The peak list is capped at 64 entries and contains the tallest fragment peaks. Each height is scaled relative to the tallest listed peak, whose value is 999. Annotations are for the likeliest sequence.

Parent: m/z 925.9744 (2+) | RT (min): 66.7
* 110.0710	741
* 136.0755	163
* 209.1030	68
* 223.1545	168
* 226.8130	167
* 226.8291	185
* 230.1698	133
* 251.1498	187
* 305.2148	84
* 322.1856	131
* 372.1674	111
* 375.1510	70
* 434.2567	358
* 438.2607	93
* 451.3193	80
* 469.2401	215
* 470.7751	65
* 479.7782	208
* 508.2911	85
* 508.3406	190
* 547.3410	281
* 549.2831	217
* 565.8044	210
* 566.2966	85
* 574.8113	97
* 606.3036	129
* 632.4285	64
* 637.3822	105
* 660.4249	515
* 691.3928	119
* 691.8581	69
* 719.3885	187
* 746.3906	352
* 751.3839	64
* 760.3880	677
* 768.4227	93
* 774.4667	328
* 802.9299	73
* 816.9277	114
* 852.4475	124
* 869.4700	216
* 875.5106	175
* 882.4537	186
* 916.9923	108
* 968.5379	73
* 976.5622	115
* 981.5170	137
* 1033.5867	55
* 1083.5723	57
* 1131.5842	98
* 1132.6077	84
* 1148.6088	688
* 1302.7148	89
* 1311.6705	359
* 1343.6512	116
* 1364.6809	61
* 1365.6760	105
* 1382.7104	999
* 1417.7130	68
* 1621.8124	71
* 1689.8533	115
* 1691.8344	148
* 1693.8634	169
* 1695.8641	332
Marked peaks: 110.0710 = imm(H), 136.0755 = imm(Y), 209.1030 = int AH, 223.1545 = int HI-CO, 251.1498 = int HI, 305.2148 = whole tag, 322.1856 = int AHI, 372.1674 = int YAH, 375.1510 = int TTGD, 434.2567 = b1, 469.2401 = y4, 547.3410 = b2, 632.4285 = a3, 660.4249 = b3, 751.3839 = b11-H2O 2+, 760.3880 = b11 2+, 774.4667 = b4, 816.9277 = b12 2+, 852.4475 = b13 2+, 875.5106 = b5, 976.5622 = b6, 1033.5867 = b7, 1131.5842 = b8-NH3, 1148.6088 = b8, 1311.6705 = b9, 1365.6760 = b10-NH3, 1382.7104 = b10
Likeliest peptide: (tmtpro)-ELINTTGDYAHIAE
Confidence: near certain
Also possible: nothing close
Modified residues: a TMTpro tag on the N-terminus
Molecular formula: C75[13C]7H128N18[15N]2O28
Theoretical neutral mass: 1849.9382 Da
Precursor error: -2.2 ppm
Bond coverage: 13 of 13
Looks chimeric with: (tmtpro)-EDGIYVTMEGK(tmtpro) (2+, m/z 925.50): 451.3193 = y1, 508.3406 = y2, 549.2831 = b2, 606.3036 = b3, 637.3822 = y3, 719.3885 = b4, 768.4227 = y4, 869.4700 = y5, 882.4537 = b5, 968.5379 = y6, 981.5170 = b6

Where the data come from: The protease used was trypsin. Acquisition was done on Orbitrap Fusion Lumos.